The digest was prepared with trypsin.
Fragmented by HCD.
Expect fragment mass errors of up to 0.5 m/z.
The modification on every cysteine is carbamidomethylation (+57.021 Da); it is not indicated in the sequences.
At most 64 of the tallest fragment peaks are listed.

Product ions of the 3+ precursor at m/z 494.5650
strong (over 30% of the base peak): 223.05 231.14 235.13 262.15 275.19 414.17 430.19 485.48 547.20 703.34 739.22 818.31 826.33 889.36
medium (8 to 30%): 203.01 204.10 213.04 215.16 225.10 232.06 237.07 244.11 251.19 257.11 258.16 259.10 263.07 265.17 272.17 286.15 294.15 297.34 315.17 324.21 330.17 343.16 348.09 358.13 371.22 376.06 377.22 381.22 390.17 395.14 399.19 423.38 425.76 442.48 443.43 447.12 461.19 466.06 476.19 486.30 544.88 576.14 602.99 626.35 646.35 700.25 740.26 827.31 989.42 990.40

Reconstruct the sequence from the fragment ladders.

In neutral form, the 3+ precursor at m/z 494.5650 has a mass of 1480.673 Da.

y series, read from the C-terminus, starting from water plus a proton (19.018):
y2 275.19: +256.17 = possibly K/Q + K/Q
y3 390.17: +114.98 = D
y4 461.19: +71.02 = A
y5 576.14: +114.95 = D
y6 739.22: +163.08 = Y
y7 826.33: +87.11 = S
y8 989.42: +163.09 = Y
Mass difference, last y ion to MH+: 492.26 = unidentified residues

Combined: [gap 492.26]YSYDAD[gap 256.17]. These steps give only the mass of each gap.

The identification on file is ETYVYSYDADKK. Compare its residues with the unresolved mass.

492.26 = ETYV (calculated 492.222)
256.17 = KK (calculated 256.190)
Calculated mass 1480.672 Da; observed 1480.673 Da.

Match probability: 99%
Annotated peaks:
y2 275.19
y3 390.17
y4 461.19
y5 576.14
y6 739.22
y7 826.33
y7(2+) 414.17
y8 989.42
y9(2+) 544.88
y10(2+) 626.35
b9(2+) 547.20
y2-H2O 257.11
b2-H2O 213.04
b3-H2O 376.06
a2 203.01
b2 or y4(2+) 231.14
y6 M+1 740.26
y7 M+1 827.31
y8 M+1 990.40